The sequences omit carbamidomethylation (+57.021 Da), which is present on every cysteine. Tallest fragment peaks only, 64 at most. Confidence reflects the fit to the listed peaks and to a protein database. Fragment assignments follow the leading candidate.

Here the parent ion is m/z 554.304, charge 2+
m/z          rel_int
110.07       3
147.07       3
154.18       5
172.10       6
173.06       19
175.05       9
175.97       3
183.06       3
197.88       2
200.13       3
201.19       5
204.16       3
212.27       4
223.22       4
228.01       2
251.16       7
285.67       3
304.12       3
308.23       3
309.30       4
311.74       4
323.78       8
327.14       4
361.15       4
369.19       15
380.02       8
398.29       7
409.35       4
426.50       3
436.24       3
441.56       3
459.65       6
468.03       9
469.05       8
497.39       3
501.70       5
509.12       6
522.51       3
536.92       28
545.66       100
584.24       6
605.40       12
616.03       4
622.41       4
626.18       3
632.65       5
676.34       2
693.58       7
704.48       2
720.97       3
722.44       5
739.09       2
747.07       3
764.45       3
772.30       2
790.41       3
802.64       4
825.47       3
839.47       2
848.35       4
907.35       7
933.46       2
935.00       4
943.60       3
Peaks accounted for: parent-H2O^2+ at 545.66; y3 at 369.19; y5-NH3 at 605.40; b6-H2O at 468.03; y1 at 175.05; a2 at 172.10; b4-NH3 at 327.14; y5 at 622.41; y7 at 764.45; b2-NH3 at 183.06; b2 at 200.13; b10 at 933.46; y6-NH3 at 676.34
Peptide: QAGSAAPRPPR (confidence 99%)
Modified residues: none | Observed mass: 1106.593 Da

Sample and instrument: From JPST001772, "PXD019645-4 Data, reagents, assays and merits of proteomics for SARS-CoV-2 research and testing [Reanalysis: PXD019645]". Protein cleavage by trypsin. MS instrument: Orbitrap Fusion Lumos. Expect fragment mass errors of up to 0.5 m/z.